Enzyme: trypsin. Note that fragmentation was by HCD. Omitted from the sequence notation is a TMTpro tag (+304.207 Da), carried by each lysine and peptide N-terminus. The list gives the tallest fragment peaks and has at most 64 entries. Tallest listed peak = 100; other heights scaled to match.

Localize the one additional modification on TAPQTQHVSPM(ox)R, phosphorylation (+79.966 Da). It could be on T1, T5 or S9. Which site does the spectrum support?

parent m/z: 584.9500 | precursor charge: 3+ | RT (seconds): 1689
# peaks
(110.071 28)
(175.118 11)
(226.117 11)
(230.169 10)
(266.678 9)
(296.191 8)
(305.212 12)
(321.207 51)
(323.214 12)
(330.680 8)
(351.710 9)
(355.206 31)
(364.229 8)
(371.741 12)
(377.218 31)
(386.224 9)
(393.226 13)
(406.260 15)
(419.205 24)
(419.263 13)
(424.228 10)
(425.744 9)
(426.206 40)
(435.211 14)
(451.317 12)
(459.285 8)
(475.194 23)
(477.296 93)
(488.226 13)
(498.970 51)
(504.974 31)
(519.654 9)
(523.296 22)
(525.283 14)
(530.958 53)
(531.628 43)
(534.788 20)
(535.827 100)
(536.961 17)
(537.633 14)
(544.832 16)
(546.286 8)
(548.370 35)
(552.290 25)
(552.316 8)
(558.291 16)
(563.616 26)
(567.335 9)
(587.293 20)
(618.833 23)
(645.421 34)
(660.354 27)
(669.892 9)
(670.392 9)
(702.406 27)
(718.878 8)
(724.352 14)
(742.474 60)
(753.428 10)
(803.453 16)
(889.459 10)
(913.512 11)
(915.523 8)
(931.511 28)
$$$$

There is a fit between b7^2+ at 534.788, b5 at 803.453 and b6 at 931.511 and S9, and none between b7^2+ at 534.788, b5 at 803.453 and b6 at 931.511 and T5. Compatible with b2 at 477.296, b4 at 702.406 and b6 at 931.511: S9. Not compatible: T1. The answer is S9, corresponding to TAPQTQHVS(ph)PM(ox)R.

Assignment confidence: very strong
Annotation:
110.071: immonium H
175.118: y1
305.212: cleaved tag
355.206: y3-CH4SO
406.260: b1
419.205: y3
459.285: b2-H2O
477.296: b2
488.226: y4-H3PO4
534.788: b7^2+
552.290: p-H3PO4^3+
563.616: p-CH4SO^3+
587.293: y5-H3PO4
618.833: b9-H3PO4^2+
702.406: b4
724.352: y6-H3PO4
803.453: b5
931.511: b6